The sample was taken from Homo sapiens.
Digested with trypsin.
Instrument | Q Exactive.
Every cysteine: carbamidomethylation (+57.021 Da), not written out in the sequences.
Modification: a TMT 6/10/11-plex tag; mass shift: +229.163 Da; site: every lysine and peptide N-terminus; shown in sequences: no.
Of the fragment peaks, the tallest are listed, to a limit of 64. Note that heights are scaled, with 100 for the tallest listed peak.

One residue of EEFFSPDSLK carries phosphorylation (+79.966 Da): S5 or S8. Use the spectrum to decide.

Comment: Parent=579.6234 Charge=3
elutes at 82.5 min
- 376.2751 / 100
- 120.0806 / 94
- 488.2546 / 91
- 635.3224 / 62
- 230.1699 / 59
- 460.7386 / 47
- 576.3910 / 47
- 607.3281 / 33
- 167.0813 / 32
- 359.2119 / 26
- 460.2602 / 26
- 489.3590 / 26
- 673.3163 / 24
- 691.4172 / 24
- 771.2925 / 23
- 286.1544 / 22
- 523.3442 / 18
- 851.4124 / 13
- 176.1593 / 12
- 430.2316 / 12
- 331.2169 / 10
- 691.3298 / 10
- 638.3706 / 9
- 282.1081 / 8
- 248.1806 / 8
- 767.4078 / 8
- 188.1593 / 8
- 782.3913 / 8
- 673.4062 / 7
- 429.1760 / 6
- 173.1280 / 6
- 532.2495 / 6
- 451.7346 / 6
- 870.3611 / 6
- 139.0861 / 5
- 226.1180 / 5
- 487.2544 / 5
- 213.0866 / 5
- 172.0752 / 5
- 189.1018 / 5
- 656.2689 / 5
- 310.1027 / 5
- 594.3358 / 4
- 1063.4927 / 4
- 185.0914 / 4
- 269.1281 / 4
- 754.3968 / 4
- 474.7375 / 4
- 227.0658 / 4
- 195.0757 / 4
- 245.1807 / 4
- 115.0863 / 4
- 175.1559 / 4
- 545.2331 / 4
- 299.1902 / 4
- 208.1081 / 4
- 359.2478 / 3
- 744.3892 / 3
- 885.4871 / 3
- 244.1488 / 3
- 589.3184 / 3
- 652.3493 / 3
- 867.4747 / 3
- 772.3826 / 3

The modification must be on S5, not on S8, to fit y3 at 576.3910 and y4 at 691.4172. The modification is on S5: EEFFS(ph)PDSLK.

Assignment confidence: secure, 99%
Ions assigned:
y1: 376.28
F immonium: 120.08
b2: 488.25
b3: 635.32
whole tag: 230.17
y3: 576.39
a3: 607.33
b1: 359.21
a2: 460.26
y2: 489.36
y4: 691.42
b5-H3PO4: 851.41
a1: 331.22
b4: 782.39
y4-H2O: 673.41
int(PD): 213.09
b7-H3PO4: 1063.49
int(PD-CO): 185.09
a4: 754.40
y2++: 245.18
y1-NH3: 359.25